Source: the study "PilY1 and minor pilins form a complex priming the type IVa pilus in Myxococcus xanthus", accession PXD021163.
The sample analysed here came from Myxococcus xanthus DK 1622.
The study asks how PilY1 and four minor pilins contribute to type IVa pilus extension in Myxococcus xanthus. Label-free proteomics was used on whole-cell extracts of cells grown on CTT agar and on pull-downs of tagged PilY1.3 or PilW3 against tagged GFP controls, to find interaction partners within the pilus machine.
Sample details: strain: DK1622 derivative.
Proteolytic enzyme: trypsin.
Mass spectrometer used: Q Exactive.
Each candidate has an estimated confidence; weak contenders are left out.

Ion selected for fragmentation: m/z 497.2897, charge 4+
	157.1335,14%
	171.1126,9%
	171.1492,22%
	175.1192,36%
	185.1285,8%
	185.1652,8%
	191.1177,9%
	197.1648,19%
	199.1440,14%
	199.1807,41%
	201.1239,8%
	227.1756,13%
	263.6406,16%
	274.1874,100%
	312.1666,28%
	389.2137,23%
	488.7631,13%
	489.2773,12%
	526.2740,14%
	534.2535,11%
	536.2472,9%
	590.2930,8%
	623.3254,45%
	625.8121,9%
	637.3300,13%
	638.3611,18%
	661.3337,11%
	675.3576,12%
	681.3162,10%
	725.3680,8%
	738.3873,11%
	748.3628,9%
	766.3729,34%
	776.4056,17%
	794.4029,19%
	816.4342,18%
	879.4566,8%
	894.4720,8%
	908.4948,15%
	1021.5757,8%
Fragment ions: 175.1192 y1 +R, 274.1874 y2 +V, 389.2137 y3 +D, 526.2740 y4 +H, 263.6406 y4++, 623.3254 y5 +P, 312.1666 y5++, 894.4720 y8 +GLT, 816.4342 y16++, 157.1335 int. AL-CO, 171.1126 int. LG, 185.1285 int. AL, 199.1807 int. IL-CO, 227.1756 int. IL
Suggested sequence: KILGALRPAGDGLTPHDVR
Estimated probability: 90%
Elemental formula: C87H148N28O25; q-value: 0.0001; From protein: aspartate-semialdehyde dehydrogenase (asd, Q1D7W5); Protein positions: 220-238; Taxon: Myxococcus xanthus; Measured neutral mass: 1985.130 Da